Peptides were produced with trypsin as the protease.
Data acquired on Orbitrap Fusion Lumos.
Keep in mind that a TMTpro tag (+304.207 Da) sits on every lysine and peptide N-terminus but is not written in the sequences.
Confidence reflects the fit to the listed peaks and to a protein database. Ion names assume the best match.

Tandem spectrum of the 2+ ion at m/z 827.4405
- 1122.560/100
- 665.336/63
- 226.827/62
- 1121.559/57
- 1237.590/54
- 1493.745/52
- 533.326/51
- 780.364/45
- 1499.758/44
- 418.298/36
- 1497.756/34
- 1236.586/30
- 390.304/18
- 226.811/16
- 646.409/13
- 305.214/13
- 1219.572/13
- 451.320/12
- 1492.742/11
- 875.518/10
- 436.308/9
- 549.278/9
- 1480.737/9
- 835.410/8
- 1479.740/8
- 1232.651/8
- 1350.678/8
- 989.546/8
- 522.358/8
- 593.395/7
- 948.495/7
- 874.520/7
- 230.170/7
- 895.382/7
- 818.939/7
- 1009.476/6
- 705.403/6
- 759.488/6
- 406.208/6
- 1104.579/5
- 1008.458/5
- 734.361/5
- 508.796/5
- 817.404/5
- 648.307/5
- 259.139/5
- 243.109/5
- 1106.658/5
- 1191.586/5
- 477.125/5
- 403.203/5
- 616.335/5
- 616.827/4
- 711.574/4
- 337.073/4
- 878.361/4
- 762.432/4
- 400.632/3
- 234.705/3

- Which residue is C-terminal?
  R, that is, arginine.

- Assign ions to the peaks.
  665.336 is y5 | 780.364 is y6 +D | 895.382 is y7 +D | 1121.559 is y9 +LL | 1236.586 is y10 +N[Deamidated] | 418.298 is b1 +I | 533.326 is b2 +N[Deamidated] | 646.409 is b3 +L | 759.488 is b4 +L | 874.520 is b5 +D | 989.546 is b6 +D | 259.139 is y2-17 | 406.208 is y3-17 | 648.307 is y5-17 | 878.361 is y7-17 | 390.304 is a1 | 243.109 is int NQ | 305.214 is intact tag

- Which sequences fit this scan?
  #1 IN[Deamidated]LLDDNQFTR - high, 99%

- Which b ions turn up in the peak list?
  b1, b2, b3, b4, b5 and b6.